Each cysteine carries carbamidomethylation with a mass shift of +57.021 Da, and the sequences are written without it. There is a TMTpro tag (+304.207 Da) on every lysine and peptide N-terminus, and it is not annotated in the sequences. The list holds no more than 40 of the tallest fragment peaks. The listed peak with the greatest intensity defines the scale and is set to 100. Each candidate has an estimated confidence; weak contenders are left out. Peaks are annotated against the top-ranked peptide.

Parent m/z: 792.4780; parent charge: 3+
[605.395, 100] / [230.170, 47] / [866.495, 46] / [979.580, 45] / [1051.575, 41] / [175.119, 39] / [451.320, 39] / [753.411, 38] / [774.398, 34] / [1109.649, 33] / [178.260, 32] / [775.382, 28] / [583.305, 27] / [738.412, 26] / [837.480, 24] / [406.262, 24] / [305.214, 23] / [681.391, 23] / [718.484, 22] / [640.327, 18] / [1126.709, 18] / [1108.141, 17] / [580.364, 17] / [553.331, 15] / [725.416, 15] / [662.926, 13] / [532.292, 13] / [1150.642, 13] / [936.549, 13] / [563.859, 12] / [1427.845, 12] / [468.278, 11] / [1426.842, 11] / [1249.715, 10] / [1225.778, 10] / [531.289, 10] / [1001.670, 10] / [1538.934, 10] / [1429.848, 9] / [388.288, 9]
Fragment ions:
cleaved tag: 305.214
b1: 406.262
y1: 451.320
b2: 553.331
y4++: 563.859
y2: 580.364
y6++: 662.926
b3: 681.391
b4: 738.412
b5: 837.480
b6: 936.549
b7: 1051.575
y4: 1126.709
b8: 1150.642
y5: 1225.778
b9: 1249.715
y8: 1538.934
Proposed peptide: TFQGVVDVVNKEK - 99%
Mods: only the fixed ones; Precursor error: +3.4 ppm; Matched intensity: 35%; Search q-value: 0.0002; Taxon: Mus musculus
Looks chimeric with: YDGIILPGK (2+), giving b2 583.305, y3 605.395, b3 640.327, y4 718.484, b4 753.411, b5 866.495, b6 979.580, y7 1001.670

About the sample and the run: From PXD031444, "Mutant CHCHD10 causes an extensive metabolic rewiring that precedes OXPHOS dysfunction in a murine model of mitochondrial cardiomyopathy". Taxonomy: Mus musculus. Sample conditions: material: heart. The enzyme used for digestion was trypsin. MS instrument: Orbitrap Fusion Lumos | fragmentation: HCD.